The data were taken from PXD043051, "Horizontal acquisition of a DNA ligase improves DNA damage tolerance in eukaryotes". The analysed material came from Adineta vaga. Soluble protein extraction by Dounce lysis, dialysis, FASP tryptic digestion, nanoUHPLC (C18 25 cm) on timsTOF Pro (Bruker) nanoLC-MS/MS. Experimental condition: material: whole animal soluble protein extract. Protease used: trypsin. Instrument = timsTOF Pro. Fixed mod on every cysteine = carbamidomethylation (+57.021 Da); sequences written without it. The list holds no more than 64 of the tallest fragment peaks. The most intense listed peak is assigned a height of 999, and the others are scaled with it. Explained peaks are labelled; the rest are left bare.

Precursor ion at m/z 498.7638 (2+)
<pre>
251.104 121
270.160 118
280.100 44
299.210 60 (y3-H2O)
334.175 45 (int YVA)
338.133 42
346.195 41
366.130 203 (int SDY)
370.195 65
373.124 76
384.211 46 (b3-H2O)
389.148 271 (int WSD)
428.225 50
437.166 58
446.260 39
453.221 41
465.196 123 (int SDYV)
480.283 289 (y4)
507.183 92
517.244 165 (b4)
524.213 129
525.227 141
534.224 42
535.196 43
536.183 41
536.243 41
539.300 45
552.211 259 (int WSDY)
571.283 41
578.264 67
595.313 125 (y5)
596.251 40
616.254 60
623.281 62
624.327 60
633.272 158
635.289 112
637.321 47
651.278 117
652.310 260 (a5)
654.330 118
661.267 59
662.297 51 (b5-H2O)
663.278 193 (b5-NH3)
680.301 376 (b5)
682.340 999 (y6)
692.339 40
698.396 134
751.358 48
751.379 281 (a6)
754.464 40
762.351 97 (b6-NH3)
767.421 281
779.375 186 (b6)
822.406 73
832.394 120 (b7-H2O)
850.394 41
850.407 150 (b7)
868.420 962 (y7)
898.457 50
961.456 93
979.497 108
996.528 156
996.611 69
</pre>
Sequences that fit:
- KWSDYVAK [very high]
Chemical formula: C47H69N11O13; Monoisotopic mass: 995.5076 Da; Explained intensity: 61%; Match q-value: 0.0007; Order not fixed by the main ion series: none